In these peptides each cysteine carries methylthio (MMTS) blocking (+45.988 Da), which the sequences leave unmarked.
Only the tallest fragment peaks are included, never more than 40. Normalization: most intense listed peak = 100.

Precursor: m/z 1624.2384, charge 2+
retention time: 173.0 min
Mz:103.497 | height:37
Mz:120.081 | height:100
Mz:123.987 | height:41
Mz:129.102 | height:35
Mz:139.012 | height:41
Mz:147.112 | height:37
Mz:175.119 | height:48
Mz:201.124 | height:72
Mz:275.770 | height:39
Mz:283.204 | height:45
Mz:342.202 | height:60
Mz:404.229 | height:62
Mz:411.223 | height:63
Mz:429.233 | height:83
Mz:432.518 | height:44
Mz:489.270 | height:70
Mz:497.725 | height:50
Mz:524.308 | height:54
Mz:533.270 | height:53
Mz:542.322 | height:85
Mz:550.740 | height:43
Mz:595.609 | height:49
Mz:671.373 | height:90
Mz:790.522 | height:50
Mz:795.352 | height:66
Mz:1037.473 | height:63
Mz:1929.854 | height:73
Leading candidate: SLLDLFLDMEAATGQEVDLCLECIEWAK
Certainty: 0.90
Modified residues: only the fixed ones | Chemical formula: C141H223N31O46S5 | Monoisotopic mass: 3246.4667 Da | Bonds covered: 8 of 27 | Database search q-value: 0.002 | Protein's organism: Gallus gallus | Precursor neutral mass: 3246.462 Da
Peaks accounted for:
* 120.081 = imm(F)
* 129.102 = y1-H2O
* 147.112 = y1
* 201.124 = b2
* 342.202 = internal LLD
* 404.229 = y3
* 411.223 = b4-H2O
* 429.233 = b4
* 489.270 = internal LDLF
* 524.308 = b5-H2O
* 533.270 = y4
* 542.322 = b5
* 671.373 = b6-H2O
* 795.352 = y6
* 1037.473 = y8

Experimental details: The specimen is from Gallus gallus. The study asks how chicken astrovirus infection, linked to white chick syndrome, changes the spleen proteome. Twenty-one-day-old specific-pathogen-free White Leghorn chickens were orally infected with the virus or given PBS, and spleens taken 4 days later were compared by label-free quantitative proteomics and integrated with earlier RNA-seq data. Sample details: strain: specific-pathogen-free White Leghorn; material: spleen; time: 4 days post-infection. Protein digestion was performed with trypsin. These spectra were measured on Q Exactive.